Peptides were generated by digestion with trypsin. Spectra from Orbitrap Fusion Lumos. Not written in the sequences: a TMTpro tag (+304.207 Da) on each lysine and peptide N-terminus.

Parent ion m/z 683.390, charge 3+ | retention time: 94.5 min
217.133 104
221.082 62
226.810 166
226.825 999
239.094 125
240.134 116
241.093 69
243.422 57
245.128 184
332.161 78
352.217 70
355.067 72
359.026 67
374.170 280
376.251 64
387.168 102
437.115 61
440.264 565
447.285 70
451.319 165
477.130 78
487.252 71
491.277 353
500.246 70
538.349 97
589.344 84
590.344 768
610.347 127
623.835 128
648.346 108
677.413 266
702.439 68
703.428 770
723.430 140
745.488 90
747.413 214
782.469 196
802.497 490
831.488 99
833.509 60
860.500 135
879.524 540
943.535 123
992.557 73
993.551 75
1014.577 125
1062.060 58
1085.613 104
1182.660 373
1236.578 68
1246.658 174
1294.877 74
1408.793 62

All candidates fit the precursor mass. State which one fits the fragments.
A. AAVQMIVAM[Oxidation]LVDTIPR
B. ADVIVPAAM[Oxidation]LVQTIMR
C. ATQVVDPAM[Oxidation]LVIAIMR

Answer: B (ADVIVPAAM[Oxidation]LVQTIMR). Matching the b and y ions to the spectrum gives 2 for A, 10 for B and 2 for C.

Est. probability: 0.99
Marked peaks: 648.346 = y5; 747.413 = y6; 860.500 = y7; 1246.658 = y11; 623.835 = y11 2+; 376.251 = b1; 491.277 = b2; 590.344 = b3; 703.428 = b4; 802.497 = b5; 943.535 = y8-CH4SO; 1014.577 = y9-CH4SO; 1085.613 = y10-CH4SO; 1182.660 = y11-CH4SO; 240.134 = int. PAA; 332.161 = int. AM[Oxidation]L; 387.168 = int. PAAM[Oxidation]